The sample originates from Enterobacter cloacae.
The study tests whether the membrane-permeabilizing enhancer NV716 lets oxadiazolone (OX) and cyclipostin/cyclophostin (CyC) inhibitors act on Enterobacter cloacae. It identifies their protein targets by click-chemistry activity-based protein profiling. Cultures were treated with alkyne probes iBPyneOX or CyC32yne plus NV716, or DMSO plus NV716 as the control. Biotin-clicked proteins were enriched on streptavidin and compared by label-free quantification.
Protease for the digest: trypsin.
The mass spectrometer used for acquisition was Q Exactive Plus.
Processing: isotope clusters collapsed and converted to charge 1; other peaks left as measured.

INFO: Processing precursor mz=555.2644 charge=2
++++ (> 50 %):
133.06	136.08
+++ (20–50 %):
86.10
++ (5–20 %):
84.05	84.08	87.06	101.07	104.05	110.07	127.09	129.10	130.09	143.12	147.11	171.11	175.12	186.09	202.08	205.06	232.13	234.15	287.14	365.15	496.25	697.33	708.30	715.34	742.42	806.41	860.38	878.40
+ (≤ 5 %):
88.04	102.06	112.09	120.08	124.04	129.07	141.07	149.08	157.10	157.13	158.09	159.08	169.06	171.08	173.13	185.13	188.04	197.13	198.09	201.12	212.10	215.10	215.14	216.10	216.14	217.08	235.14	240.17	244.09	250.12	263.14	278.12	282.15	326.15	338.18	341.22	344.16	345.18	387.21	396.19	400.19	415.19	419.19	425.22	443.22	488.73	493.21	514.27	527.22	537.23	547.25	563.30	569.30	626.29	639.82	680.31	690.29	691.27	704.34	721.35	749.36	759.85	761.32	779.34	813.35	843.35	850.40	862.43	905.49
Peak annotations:
- y(1), 133.06
- immonium Y, 136.08
- immonium N, 87.06
- b(9), 715.34
- b(9)-H2O, 697.33
- b(10), 878.40
- y(2), 232.13
- GAG internal, 186.09
- b(2), 171.11
- a(2), 143.12
- ASGA internal, 287.14
- b(7)-H2O, 496.25
- SNY internal, 365.15
- b(7), 514.27
- y(2)-NH3, 215.10
- b(6), 443.22
- b(6)-H2O, 425.22
- ASG internal, 216.10
- ASG-H2O internal, 198.09
Best hit: VASGAGASNYVN
Match confidence: secure
Formula: C46H72N14O18
Theoretical neutral mass: 1108.5149 Da
Error: -0.6 ppm
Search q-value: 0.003
Neutral mass: 1108.514 Da
Peptide ends: one end was not made by the enzyme
Residues the ladder does not order: V1-A2, S3-G6, S8-N9